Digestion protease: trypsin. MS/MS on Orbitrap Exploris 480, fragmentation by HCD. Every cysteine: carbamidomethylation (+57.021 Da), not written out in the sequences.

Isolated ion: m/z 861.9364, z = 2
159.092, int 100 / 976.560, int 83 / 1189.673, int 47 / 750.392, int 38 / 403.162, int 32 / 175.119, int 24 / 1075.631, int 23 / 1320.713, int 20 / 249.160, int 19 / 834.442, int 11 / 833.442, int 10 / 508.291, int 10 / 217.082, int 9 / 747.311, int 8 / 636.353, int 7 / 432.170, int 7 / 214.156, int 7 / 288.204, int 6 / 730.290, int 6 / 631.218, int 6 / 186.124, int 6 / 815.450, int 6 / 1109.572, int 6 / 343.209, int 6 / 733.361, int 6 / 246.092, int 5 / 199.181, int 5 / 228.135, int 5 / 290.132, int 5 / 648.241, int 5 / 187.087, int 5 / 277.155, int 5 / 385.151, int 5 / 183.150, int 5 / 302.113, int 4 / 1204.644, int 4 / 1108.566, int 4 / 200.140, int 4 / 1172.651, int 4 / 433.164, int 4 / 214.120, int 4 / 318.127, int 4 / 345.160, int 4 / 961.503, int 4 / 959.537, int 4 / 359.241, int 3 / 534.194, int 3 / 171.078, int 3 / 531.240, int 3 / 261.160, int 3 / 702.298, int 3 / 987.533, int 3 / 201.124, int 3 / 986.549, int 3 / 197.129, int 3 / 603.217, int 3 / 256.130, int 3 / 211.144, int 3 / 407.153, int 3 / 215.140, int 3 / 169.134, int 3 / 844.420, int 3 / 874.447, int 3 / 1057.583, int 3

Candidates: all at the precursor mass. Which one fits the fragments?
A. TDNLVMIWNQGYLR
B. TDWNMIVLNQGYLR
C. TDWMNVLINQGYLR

C. In terms of matched b and y ions, the counts are 6 for A, 10 for B and 13 for C.

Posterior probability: 0.99
Peak assignments:
| m/z | ion |
|---|---|
| 175.119 | y1 |
| 288.204 | y2 |
| 508.291 | y4 |
| 636.353 | y5 |
| 750.392 | y6 |
| 976.560 | y8 |
| 1075.631 | y9 |
| 1189.673 | y10 |
| 1320.713 | y11 |
| 217.082 | b2 |
| 403.162 | b3 |
| 648.241 | b5 |
| 747.311 | b6 |
| 733.361 | y6-17 |
| 959.537 | y8-17 |
| 1172.651 | y10-17 |
| 385.151 | b3-18 |
| 631.218 | b5-17 |
| 730.290 | b6-17 |
| 186.124 | internal NV-28 |
| 200.140 | internal IN-28 |
| 214.120 | internal NV |
| 228.135 | internal IN |
| 246.092 | internal MN |
| 249.160 | internal YL-28 |
| 277.155 | internal YL |
| 290.132 | internal WM-28 |
| 302.113 | internal DW |
| 318.127 | internal WM |
| 345.160 | internal MNV |
| 432.170 | internal WMN |
| 531.240 | internal WMNV |
| 159.092 | immonium W |